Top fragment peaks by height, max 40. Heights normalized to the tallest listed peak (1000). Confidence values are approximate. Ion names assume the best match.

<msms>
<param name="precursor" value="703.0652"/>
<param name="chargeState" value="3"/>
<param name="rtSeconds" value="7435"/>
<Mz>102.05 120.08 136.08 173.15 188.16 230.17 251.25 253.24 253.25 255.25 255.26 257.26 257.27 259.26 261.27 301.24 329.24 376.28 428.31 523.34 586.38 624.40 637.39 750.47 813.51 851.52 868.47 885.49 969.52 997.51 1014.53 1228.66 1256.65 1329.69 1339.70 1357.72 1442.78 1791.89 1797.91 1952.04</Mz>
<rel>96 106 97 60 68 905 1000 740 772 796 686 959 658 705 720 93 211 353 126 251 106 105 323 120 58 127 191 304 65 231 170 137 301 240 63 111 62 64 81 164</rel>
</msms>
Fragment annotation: 102.05 is imm. E, 120.08 is imm. F, 230.17 is tag ion, 301.24 is a1+, 329.24 is b1+, 376.28 is y1+, 428.31 is b2+, 523.34 is y2+, 624.40 is b4-NH3+, 637.39 is y3+, 750.47 is y4+, 851.52 is y5+, 868.47 is b6-NH3+, 885.49 is b6+, 997.51 is b7-NH3+, 1014.53 is b7+, 1339.70 is b10-H2O+, 1357.72 is b10+
Suggested sequence: (tmt)-VVGREDELETLNFK(tmt)
Probability: 0.99
Also possible: none
Theoretical neutral mass: 2106.1727 Da; Intensity explained: 31%; Bond coverage: 9 of 13; Species: Mytilus galloprovincialis

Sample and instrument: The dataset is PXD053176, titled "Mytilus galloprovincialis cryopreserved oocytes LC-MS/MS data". Taxon: Mytilus galloprovincialis. Conditions of this sample: material: oocytes; multiplexed conditions: seawater control, DMSO 1.5 M, ethylene glycol 1.5 M, each cryoprotectant with flash freezing or monitored slow freezing; fraction: 4. The protein sample was treated with trypsin for digestion. Instrument: LTQ Orbitrap Elite.